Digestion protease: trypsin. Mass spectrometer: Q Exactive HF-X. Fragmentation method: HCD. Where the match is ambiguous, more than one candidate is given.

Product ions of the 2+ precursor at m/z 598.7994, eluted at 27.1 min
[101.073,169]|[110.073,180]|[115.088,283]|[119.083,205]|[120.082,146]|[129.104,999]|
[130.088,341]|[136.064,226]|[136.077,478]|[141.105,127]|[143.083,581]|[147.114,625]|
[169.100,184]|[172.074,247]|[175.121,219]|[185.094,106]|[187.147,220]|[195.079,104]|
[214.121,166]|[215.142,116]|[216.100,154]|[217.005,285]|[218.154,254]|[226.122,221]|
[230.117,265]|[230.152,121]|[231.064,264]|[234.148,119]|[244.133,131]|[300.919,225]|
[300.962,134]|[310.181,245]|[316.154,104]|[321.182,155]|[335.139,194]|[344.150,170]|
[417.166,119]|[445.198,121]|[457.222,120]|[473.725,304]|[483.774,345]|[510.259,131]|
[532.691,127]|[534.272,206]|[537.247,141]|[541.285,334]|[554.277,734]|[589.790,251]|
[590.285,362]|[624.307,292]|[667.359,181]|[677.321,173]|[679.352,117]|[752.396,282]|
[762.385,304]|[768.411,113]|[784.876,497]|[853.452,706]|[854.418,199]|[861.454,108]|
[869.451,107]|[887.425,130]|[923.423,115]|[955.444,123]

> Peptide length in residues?
10 residues.

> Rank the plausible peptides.
DDITKNEAYK
Estimated probability: 99%

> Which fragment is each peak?
y1-18 at 129.104, y7 at 853.452, y1 at 147.114, imm. Y at 136.077, parent-17^2 at 590.285, y8^2 at 483.774, y1-17 at 130.088, y9^2 at 541.285, y5 at 624.307, y6 at 752.396, b2 at 231.064, parent-18^2 at 589.790, y2 at 310.181, b3 at 344.150, y4 at 510.259, b8 at 887.425, b4 at 445.198, a3 at 316.154

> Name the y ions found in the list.
y1, y2, y4, y5, y6, y7, y8 and y9.

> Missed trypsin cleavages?
1; cleavage was missed after K5.

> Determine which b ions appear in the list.
b2, b3, b4 and b8.